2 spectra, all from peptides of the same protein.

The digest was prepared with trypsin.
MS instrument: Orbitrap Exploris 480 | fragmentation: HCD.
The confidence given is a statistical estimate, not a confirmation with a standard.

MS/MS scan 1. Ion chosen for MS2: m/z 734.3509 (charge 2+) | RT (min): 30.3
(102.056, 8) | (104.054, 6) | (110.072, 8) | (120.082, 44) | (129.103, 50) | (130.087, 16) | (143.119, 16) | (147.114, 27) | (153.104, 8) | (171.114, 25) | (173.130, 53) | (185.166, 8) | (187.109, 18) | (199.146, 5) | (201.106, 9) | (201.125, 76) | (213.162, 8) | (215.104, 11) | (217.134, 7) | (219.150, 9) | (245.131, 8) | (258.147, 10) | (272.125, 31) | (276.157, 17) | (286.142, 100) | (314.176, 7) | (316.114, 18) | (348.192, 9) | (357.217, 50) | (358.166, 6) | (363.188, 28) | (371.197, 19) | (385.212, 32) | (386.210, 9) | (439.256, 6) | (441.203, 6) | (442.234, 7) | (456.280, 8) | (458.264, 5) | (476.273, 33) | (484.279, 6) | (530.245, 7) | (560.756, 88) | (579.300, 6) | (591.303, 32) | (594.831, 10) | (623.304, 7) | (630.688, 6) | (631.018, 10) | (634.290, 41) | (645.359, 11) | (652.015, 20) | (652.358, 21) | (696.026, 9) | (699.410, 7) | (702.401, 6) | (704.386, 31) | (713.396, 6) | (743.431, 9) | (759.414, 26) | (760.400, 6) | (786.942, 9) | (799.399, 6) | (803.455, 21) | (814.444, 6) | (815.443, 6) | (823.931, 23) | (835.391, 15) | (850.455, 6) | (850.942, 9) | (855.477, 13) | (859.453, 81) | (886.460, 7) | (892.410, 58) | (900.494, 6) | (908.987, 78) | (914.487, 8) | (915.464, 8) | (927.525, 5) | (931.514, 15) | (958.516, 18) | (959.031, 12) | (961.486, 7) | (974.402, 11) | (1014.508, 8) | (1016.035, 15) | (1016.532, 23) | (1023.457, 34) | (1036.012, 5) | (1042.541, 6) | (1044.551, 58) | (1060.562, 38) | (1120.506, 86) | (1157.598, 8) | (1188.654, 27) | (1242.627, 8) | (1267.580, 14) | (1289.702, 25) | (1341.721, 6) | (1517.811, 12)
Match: TVFPMGPDEFAEK - 99%
Interpreted peaks: [(560.756, "y10^2"), (1120.506, "y10"), (201.125, "b2"), (892.410, "y8"), (173.130, "a2"), (129.103, "y1-H2O"), (120.082, "imm F"), (634.290, "y11^2"), (1023.457, "y9"), (147.114, "y1"), (276.157, "y2"), (130.087, "y1-NH3"), (835.391, "y7"), (1267.580, "y11"), (258.147, "y2-H2O"), (348.192, "b3"), (102.056, "imm E"), (623.304, "y5"), (104.054, "imm M")]
Likely also present: IGDVVAEDLTKEQVIDLSEK [z=3] - b2 171.114, b3 286.142, y3 363.188, b4 385.212, y4 476.273, b5 484.279, y5 591.303, y6 704.386, y7 803.455, y8 931.514, y9 1060.562, y10 1188.654, y11 1289.702, y13 1517.811

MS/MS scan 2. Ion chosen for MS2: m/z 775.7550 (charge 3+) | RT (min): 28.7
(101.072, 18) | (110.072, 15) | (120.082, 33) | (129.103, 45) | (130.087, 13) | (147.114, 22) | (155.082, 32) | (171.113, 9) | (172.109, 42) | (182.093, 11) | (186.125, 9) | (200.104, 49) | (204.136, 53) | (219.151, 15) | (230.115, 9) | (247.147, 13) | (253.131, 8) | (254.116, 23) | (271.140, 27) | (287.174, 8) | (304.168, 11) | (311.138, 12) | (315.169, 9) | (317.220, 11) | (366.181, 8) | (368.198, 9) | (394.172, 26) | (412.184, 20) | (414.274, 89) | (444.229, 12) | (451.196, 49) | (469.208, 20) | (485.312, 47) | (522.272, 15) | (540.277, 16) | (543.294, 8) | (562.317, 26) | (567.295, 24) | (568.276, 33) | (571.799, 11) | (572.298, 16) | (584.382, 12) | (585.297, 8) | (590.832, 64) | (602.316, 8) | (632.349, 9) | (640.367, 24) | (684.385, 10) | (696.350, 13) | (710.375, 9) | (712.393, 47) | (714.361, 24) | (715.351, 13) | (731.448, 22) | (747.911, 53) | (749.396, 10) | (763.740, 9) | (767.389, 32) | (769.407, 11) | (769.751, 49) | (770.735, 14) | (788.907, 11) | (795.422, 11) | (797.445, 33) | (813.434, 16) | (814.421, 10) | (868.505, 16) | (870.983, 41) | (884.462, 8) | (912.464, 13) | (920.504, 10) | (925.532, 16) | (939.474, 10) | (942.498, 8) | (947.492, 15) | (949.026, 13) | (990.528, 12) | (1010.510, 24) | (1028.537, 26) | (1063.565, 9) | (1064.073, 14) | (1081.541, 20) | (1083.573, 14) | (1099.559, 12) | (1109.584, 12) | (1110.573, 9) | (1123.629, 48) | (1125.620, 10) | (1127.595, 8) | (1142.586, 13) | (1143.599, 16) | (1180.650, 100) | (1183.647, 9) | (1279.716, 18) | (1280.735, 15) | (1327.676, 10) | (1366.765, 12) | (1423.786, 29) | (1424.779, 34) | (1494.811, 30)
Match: QAAGTGVFVAGSVGPTGHFVAPLGK - 99%
Interpreted peaks: [(1180.650, "y12"), (414.274, "y4"), (590.832, "y12^2"), (204.136, "y2"), (747.911, "y16^2"), (200.104, "b2"), (769.751, "prec-H2O^3"), (1123.629, "y11"), (485.312, "y5"), (712.393, "y15^2"), (129.103, "y1-H2O"), (172.109, "a2"), (870.983, "y18^2"), (1424.779, "y15 iso1"), (120.082, "imm F"), (568.276, "b7-NH3"), (797.445, "y17^2"), (155.082, "int. GP"), (1494.811, "y16"), (1423.786, "y15"), (271.140, "b3"), (562.317, "y11^2"), (1028.537, "b12-H2O"), (567.295, "b7-H2O"), (640.367, "y13^2"), (714.361, "b8-H2O"), (254.116, "b3-NH3"), (147.114, "y1"), (731.448, "y7"), (469.208, "b6-NH3"), (412.184, "b5-NH3"), (101.072, "a1"), (1279.716, "y13"), (813.434, "b9-H2O"), (868.505, "y8"), (925.532, "y9"), (947.492, "b21-H2O^2"), (219.151, "int. VF-CO"), (110.072, "imm H"), (1064.073, "y23^2 iso1"), (912.464, "b20-NH3^2"), (130.087, "y1-NH3"), (247.147, "int. VF"), (715.351, "b8-NH3"), (949.026, "y20^2"), (990.528, "y21-H2O^2"), (311.138, "b4-NH3"), (1366.765, "y14"), (584.382, "y6"), (317.220, "y3"), (788.907, "b18-H2O^2"), (182.093, "b2-H2O"), (304.168, "int. GVF"), (920.504, "y19^2"), (814.421, "b9-NH3"), (1063.565, "y23^2"), (186.125, "y2-H2O"), (171.113, "int. VA"), (230.115, "int. AGT"), (315.169, "int. GTGV"), (585.297, "b7"), (884.462, "b10-H2O"), (1127.595, "b13-H2O"), (253.131, "b3-H2O")]

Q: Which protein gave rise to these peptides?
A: Methionine synthase (C3Y92_10120, A0A4V0YQU9, Solidesulfovibrio carbinolicus).

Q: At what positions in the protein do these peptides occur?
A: QAAGTGVFVAGSVGPTGHFVAPLGK (92-116), TVFPMGPDEFAEK (241-253).

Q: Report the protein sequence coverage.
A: 5% of the protein: 38 of 805 residues.